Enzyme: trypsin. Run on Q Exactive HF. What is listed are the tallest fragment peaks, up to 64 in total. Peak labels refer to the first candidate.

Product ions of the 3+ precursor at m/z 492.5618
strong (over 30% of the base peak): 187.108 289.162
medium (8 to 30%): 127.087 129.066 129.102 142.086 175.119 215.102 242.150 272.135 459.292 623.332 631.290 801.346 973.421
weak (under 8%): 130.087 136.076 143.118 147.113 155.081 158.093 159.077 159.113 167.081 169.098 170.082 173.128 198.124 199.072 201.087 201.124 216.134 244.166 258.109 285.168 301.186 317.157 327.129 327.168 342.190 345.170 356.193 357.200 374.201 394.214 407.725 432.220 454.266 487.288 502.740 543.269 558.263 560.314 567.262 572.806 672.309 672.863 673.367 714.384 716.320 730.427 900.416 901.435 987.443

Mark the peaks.
175.119 -> y1, 289.162 -> y2, 345.170 -> y5++, 502.740 -> y8++, 567.262 -> y9++, 631.290 -> y11++, 215.102 -> b2, 158.093 -> y1-NH3, 272.135 -> y2-NH3, 672.309 -> y5-NH3, 801.346 -> y6-NH3, 900.416 -> y7-NH3, 987.443 -> y8-NH3, 187.108 -> a2, 129.066 -> internal GA, 201.087 -> internal AE, 258.109 -> internal GAE

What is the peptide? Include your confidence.
DVGAESVEERDNR
Reliability: high, 99%
Close rivals: none

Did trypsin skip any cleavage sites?
Uncut after R10; total 1.

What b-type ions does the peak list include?
b2.

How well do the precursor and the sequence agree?
The mass error is -0.8 ppm, as the calculated m/z is 492.5622.

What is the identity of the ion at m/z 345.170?
At m/z 345.170 the ion is y5++, which denotes the last 5 residues (ERDNR), charge 2+.